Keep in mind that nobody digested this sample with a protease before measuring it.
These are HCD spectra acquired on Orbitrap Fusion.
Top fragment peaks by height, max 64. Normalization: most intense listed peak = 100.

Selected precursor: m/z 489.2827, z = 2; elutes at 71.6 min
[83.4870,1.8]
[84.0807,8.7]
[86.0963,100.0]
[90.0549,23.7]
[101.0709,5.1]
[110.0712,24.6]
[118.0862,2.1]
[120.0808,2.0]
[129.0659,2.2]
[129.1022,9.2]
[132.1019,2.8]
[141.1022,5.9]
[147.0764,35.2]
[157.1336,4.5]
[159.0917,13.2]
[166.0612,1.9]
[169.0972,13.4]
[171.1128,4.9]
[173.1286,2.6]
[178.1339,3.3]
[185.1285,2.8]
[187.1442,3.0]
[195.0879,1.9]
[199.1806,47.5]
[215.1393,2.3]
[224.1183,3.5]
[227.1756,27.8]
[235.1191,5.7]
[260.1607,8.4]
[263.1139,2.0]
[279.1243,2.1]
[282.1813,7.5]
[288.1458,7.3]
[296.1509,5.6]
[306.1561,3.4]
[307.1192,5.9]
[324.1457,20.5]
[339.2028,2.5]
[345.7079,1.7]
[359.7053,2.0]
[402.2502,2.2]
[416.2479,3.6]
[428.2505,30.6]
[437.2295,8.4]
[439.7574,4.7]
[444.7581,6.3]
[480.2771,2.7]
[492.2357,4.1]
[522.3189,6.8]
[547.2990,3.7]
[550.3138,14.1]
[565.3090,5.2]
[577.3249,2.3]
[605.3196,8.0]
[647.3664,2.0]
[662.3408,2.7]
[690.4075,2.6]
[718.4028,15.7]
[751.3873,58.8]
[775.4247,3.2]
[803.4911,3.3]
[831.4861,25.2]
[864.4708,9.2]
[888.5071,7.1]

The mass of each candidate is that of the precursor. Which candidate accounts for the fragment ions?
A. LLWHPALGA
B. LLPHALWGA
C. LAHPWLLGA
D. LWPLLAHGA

Answer: A

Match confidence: 99%
Marked peaks: 90.0549 is y1+ +A, 147.0764 is y2+ +G, 260.1607 is y3+ +L, 428.2505 is y5+ +PA, 565.3090 is y6+ +H, 751.3873 is y7+ +W, 864.4708 is y8+ +L, 227.1756 is b2+ +LL, 550.3138 is b4+ +WH, 647.3664 is b5+ +P, 718.4028 is b6+ +A, 359.7053 is b6++, 831.4861 is b7+ +L, 416.2479 is b7++, 888.5071 is b8+ +G, 444.7581 is b8++, 129.0659 is y2-H2O+, 199.1806 is a2+, 522.3189 is a4+, 690.4075 is a6+, 803.4911 is a7+, 480.2771 is precursor-H2O++, 141.1022 is internal-PA-CO, 157.1336 is internal-AL-CO, 169.0972 is internal-PA, 171.1128 is internal-LG, 185.1285 is internal-AL, 235.1191 is internal-HP, 282.1813 is internal-PAL, 296.1509 is internal-WH-CO, 306.1561 is internal-HPA, 324.1457 is internal-WH, 339.2028 is internal-PALG, 437.2295 is internal-LWH, 492.2357 is internal-WHPA, 86.0963 is imm(L/I), 110.0712 is imm(H), 159.0917 is imm(W)